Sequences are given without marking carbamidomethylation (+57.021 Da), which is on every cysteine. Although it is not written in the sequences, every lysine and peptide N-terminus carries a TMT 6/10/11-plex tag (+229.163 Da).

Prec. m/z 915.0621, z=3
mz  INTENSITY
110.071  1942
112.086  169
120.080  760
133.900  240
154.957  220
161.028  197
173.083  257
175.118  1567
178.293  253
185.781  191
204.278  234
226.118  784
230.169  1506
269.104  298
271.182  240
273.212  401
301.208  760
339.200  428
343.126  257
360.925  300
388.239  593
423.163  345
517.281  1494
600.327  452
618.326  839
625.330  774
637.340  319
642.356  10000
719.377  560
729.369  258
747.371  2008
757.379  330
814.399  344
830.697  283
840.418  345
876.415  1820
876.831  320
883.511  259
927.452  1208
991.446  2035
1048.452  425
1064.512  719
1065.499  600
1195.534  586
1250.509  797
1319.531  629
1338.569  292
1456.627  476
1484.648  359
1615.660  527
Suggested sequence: ASETEEN[Deamidated]GSDSFMHSM[Oxidation]DPQLER
Probability: 55%
Could also be: ASETEEN[Deamidated]GSDSFM[Oxidation]HSMDPQLER 35%
Peak identities under the best match: 110.071 is imm H, 112.086 is imm R-NH3, 120.080 is imm F, 175.118 is y1, 226.118 is int PQ, 230.169 is whole tag, 269.104 is int MH, 273.212 is a1, 301.208 is b1, 339.200 is int PQL, 388.239 is b2, 517.281 is b3, 600.327 is b4-H2O, 618.326 is b4, 625.330 is y5-NH3, 642.356 is y5, 719.377 is a5, 729.369 is b5-H2O, 747.371 is b5, 757.379 is y6, 840.418 is y7-CH4SO, 876.415 is b6, 927.452 is y8-CH4SO, 991.446 is b7, 1048.452 is b8, 1064.512 is y9-CH4SO, 1250.509 is b10, 1319.531 is b11-H2O, 1456.627 is a12, 1484.648 is b12, 1615.660 is b13

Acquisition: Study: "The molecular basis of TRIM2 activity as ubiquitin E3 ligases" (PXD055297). Species in the dataset: Homo sapiens and Mus musculus. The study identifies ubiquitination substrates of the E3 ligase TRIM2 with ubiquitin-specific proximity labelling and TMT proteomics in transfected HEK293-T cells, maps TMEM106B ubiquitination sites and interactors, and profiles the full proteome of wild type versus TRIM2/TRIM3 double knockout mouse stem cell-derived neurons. Sample details: method: TMT isobaric labelling, high pH reversed-phase fractionation, nanoLC-MS/MS DDA; fraction: fraction 3. Peptides were produced with trypsin as the protease. These are HCD spectra.